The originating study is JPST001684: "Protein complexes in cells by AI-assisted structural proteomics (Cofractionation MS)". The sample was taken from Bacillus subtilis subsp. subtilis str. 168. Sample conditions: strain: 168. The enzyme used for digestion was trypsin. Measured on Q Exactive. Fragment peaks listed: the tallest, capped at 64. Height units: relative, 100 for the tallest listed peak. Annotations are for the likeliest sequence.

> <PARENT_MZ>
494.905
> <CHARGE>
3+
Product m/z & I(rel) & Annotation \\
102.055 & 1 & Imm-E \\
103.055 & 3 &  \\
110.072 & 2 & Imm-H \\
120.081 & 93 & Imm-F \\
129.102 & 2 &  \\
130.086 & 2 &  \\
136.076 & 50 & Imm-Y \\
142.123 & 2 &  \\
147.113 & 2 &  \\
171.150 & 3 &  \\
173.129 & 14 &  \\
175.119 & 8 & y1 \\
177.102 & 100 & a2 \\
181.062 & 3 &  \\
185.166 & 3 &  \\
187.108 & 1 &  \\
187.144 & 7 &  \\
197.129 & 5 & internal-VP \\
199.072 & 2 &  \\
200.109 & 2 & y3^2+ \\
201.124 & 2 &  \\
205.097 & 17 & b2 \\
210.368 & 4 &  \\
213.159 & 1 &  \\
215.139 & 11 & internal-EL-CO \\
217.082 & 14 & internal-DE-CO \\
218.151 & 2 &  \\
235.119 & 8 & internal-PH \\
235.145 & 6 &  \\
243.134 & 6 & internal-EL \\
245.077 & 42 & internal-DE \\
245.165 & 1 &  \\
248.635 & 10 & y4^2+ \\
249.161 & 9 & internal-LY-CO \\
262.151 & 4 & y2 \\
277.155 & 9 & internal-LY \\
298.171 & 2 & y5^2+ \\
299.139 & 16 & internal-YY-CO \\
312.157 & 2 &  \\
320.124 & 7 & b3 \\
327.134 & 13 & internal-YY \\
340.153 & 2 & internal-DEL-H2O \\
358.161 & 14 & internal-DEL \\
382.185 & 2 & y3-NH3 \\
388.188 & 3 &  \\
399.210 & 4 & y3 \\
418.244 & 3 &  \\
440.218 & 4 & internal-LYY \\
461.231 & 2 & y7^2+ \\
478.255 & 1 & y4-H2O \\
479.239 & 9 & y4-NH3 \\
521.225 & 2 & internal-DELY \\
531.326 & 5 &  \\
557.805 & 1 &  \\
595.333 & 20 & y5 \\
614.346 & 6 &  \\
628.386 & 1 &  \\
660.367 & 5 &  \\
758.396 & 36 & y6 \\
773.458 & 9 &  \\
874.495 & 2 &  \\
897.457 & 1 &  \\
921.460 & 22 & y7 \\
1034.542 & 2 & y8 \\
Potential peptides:
1. GFDELYYVPHSR	0.99
Molecular formula: C69H95N17O20
Monoisotopic mass: 1481.6939 Da
Species: Bacillus subtilis
Residues whose order the peaks leave open: G1-F2